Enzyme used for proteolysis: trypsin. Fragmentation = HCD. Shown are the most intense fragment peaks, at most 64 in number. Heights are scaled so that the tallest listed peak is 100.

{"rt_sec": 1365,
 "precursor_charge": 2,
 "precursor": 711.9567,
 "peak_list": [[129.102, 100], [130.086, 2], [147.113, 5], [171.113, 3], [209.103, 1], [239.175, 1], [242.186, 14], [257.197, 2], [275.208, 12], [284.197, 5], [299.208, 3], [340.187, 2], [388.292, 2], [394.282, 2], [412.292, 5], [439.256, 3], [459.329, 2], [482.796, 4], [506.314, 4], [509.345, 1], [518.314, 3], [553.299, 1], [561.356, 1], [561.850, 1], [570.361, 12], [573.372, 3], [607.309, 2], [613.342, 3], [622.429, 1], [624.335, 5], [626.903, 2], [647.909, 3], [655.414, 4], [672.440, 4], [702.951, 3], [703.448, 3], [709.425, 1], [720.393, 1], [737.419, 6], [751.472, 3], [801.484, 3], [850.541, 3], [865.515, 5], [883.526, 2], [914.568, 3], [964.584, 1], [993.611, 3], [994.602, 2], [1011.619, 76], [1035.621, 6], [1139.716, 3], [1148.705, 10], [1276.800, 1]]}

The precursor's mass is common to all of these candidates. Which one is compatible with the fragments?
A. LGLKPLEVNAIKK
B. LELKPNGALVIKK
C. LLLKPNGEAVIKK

A - LGLKPLEVNAIKK. The counts of b and y ions that match are 27 for A, 8 for B and 9 for C.

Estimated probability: 99%
Fragment ions: y1-H2O = 129.102, y9 = 1011.619, LK internal = 242.186, y2 = 275.208, y10^2 = 570.361, b11 = 1148.705, b10 = 1035.621, PLEVNA internal = 624.335, b4 = 412.292, b3 = 284.197, y1 = 147.113, y12^2 = 655.414, b9^2 = 482.796, y6 = 672.440, y9^2 = 506.314, p-NH3^2 = 703.448, GLK internal = 299.208, p-H2O^2 = 702.951, b10^2 = 518.314, y9-H2O = 993.611, b7 = 751.472, y10 = 1139.716, y8 = 914.568, y7 = 801.484, b2 = 171.113, y5 = 573.372, PLEV internal = 439.256, b8 = 850.541, y2-H2O = 257.197, y9-NH3 = 994.602, PLE internal = 340.187, y1-NH3 = 130.086, y3 = 388.292, b4-H2O = 394.282, y4 = 459.329, y11^2 = 626.903, b9 = 964.584, y10-NH3^2 = 561.850, b5 = 509.345, b12 = 1276.800, PLEVN internal = 553.299, b6 = 622.429, y10-H2O^2 = 561.356